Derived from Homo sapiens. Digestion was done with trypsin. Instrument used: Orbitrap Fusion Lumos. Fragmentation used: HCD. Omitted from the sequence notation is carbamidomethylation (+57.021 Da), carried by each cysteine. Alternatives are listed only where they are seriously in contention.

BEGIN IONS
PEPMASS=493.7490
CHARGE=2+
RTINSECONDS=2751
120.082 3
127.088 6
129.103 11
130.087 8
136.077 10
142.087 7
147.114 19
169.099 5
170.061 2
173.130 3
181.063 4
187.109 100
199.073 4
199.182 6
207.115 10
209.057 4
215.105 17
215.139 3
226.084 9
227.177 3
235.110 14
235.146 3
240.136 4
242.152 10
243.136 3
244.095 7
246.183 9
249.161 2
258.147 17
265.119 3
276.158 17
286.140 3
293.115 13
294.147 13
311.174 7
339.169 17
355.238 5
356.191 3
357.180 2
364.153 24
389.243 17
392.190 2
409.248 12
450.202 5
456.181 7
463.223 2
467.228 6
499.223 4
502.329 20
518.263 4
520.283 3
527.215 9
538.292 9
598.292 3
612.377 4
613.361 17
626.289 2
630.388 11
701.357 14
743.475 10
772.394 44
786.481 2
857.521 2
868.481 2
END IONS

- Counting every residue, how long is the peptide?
  The peptide has 8 residues.

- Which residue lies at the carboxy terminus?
  Residue: lysine (K).

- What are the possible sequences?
  DVAYQ(deam)YVK (firm)

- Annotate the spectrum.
  129.10 is y1-H2O | 130.09 is y1-NH3 | 136.08 is immonium Y | 147.11 is y1 | 187.11 is a2 | 207.12 is internal-AY-CO | 215.11 is b2 | 235.11 is internal-AY | 246.18 is y2 | 258.15 is a3 | 265.12 is internal-YQ(deam)-CO | 286.14 is b3 | 293.12 is internal-YQ(deam) | 364.15 is internal-AYQ(deam) | 409.25 is y3 | 456.18 is internal-YQ(deam)Y | 463.22 is internal-VAYQ(deam) | 520.28 is y4-H2O | 527.22 is internal-AYQ(deam)Y | 538.29 is y4 | 701.36 is y5 | 772.39 is y6

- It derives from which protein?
  Single-stranded DNA-binding protein, mitochondrial (SSBP1, Q04837), residues 96 to 103.

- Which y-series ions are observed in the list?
  y1, y2, y3, y4, y5 and y6.

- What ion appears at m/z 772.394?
  The m/z 772.394 peak is y6, meaning the last 6 residues (AYQYVK), charge 1+.

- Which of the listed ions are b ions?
  b2 and b3.